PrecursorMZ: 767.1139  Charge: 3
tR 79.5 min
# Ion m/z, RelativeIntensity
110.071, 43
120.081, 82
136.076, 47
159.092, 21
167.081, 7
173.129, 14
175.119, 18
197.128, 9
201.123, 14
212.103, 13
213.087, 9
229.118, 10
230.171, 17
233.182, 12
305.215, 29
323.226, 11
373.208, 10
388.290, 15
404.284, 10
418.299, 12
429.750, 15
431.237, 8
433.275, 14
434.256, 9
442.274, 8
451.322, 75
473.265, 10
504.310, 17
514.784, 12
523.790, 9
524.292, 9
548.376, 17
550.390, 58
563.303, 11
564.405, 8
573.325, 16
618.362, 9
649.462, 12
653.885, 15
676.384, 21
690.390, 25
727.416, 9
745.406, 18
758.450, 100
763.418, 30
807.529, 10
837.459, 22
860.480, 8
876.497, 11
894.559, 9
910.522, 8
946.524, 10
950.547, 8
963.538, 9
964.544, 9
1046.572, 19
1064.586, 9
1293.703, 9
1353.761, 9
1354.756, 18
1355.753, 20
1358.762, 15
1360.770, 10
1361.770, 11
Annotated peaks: cleaved tag = 305.215; b(1) = 434.256; y(1) = 451.322; y(2) = 550.390; b(2) = 563.303; y(3) = 649.462; b(3) = 676.384; b(4)-H2O = 745.406; b(4) = 763.418; y(5) = 807.529; b(5) = 876.497; y(6) = 894.559; b(6) = 963.538; b(6) isotope = 964.544; b(7)-H2O = 1046.572; b(7) = 1064.586
Possible identities:
* (+304.21)-EEISLSTVELSGTVVK(+304.21) | near certain, 99%
PTMs: a TMTpro tag on the N-terminus and a TMTpro tag on K16
Molecular formula: C89[13C]14H177N19[15N]4O34
Precursor error: +0.8 ppm
Explained intensity: 29%
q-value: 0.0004
From protein: Pleckstrin-2 (PLEK2, Q9NYT0)
Observed mass: 2298.320 Da

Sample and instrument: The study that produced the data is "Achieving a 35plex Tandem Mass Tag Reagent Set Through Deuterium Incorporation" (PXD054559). The sample originates from Homo sapiens. The study extends TMTpro isobaric tagging to a 35-plex set by adding deuterium-containing reporter variants, normalising non-deuterated and deuterated channels as separate sub-plexes joined by a bridge channel. The approach was applied to compare protein expression between human cell lines and to a cysteine chemoproteomics experiment for compounds binding Pin1 cysteine-113. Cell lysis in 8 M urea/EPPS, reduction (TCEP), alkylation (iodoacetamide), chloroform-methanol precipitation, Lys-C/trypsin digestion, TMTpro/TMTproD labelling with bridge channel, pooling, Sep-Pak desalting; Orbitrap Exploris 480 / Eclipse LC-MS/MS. The sample: material: cells. Proteins were proteolysed with trypsin. These are HCD spectra.